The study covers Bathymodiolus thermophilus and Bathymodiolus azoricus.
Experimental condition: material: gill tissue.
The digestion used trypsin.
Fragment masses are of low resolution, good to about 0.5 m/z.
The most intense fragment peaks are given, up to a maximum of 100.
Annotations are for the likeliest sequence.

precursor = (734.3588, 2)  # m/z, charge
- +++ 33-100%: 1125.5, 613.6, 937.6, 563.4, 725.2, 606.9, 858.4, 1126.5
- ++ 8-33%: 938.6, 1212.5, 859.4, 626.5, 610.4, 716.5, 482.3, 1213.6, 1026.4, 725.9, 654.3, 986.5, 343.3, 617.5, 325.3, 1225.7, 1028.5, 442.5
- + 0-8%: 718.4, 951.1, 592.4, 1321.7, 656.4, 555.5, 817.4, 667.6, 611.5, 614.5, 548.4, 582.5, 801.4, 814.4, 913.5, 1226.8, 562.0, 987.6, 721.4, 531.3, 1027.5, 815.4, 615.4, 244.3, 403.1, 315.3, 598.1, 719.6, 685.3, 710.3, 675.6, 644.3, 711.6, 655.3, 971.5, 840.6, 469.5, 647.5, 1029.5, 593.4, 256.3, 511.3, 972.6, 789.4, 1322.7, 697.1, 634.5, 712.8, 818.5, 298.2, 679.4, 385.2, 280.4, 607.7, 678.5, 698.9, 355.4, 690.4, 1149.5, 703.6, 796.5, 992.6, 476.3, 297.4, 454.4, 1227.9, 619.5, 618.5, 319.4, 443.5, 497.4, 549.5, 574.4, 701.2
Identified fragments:
y4 482.3
y6 +GD 654.3
y7 +F 801.4
y8 +G 858.4
y9 +I 971.5
y10 +G 1028.5
y11 +P 1125.5
y11++ 563.4
y12 +S 1212.5
y12++ 606.9
b3 +VGV 256.3
b4 +S 343.3
b6 +PG 497.4
b7 +I 610.4
b11 986.5
b12 +Y 1149.5
b14 +GD 1321.7
b4-H2O 325.3
b7-H2O 592.4
b9-H2O 796.5
a4 315.3
parent-H2O++ 725.2
b7-H2O 13C 593.4
b7 13C 611.5
y6 13C 655.3
y8 13C 859.4
b11 13C 987.6
y10 13C 1029.5
y11 13C 1126.5
y12 13C 1213.6
b14 13C 1322.7
Proposed peptides: {"VGVSPGIGFGDYGDK": "high, 99%"}
Modified residues: none | Molecular formula: C66H98N16O22 | Calculated monoisotopic mass: 1466.7042 Da | Mass error: -0.8 ppm | Explained intensity: 55% | Bond coverage: 10 of 14 | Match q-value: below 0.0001 | Stretches of unproven order: V1-V3, G10-D11, G13-D14